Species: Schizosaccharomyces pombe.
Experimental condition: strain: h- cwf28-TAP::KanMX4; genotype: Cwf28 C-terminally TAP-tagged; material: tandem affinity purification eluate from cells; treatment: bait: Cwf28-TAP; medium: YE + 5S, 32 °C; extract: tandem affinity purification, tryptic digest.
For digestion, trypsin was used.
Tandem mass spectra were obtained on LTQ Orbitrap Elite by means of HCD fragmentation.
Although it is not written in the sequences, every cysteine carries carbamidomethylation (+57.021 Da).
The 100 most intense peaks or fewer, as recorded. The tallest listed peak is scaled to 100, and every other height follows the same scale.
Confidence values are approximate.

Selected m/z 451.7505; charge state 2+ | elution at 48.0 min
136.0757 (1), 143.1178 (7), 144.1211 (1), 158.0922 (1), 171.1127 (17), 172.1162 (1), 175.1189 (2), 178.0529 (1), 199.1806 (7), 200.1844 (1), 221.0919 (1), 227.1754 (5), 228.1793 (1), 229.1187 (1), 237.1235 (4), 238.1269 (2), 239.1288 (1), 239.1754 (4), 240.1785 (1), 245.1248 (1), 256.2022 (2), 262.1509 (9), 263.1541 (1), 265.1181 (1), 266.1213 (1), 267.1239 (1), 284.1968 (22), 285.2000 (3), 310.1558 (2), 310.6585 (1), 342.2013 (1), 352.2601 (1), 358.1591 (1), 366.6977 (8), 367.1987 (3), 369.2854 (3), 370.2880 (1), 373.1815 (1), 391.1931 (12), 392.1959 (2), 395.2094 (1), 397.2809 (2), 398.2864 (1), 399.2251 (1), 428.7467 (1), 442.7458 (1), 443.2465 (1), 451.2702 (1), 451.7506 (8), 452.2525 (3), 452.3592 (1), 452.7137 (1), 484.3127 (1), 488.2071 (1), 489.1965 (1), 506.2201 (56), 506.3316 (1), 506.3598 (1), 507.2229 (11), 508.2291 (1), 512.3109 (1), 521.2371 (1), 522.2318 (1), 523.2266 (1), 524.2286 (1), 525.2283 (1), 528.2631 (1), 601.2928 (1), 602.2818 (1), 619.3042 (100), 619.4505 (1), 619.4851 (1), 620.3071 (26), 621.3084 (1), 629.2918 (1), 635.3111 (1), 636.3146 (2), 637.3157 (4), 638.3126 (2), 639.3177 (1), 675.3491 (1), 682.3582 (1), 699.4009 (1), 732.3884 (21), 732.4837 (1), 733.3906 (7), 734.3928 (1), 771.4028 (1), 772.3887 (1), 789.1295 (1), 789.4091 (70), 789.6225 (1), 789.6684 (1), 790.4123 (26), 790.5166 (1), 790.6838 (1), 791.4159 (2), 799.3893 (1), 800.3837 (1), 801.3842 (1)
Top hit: LGILDESR
ID confidence: secure, 99%
Mods: none; Molecular formula: C38H67N11O14; Monoisotopic mass: 901.4869 Da; Mass error: -0.5 ppm; Explained intensity: 92%; Backbone bonds with an ion: 7 of 7; Organism: Schizosaccharomyces pombe; Precursor neutral mass: 901.486 Da
Assignments: 175.1189 y1+, 262.1509 y2+, 391.1931 y3+, 506.2201 y4+, 619.3042 y5+, 310.1558 y5++, 732.3884 y6+, 366.6977 y6++, 789.4091 y7+, 395.2094 y7++, 171.1127 b2+, 284.1968 b3+, 397.2809 b4+, 512.3109 b5+, 158.0922 y1-NH3+, 245.1248 y2-NH3+, 373.1815 y3-H2O+, 488.2071 y4-H2O+, 489.1965 y4-NH3+, 601.2928 y5-H2O+, 602.2818 y5-NH3+, 771.4028 y7-H2O+, 772.3887 y7-NH3+, 143.1178 a2+, 256.2022 a3+, 369.2854 a4+, 484.3127 a5+, 442.7458 p-H2O++, 451.7506 p++, 199.1806 int(IL-CO), 227.1754 int(IL), 229.1187 int(LD), 342.2013 int(ILD), 358.1591 int(LDE), 399.2251 int(GILD), 144.1211 a2+ 13C, 172.1162 b2+ 13C, 200.1844 int(IL-CO) 13C, 228.1793 int(IL) 13C, 263.1541 y2+ 13C, 285.2000 b3+ 13C, 310.6585 y5++ 13C, 367.1987 y6++ 13C, 370.2880 a4+ 13C, 392.1959 y3+ 13C, 398.2864 b4+ 13C, 443.2465 p-H2O++ 13C, 452.2525 p++ 13C, 507.2229 y4+ 13C, 508.2291 y4+ 13C2, 620.3071 y5+ 13C, 621.3084 y5+ 13C2, 733.3906 y6+ 13C, 734.3928 y6+ 13C2, 790.4123 y7+ 13C, 791.4159 y7+ 13C2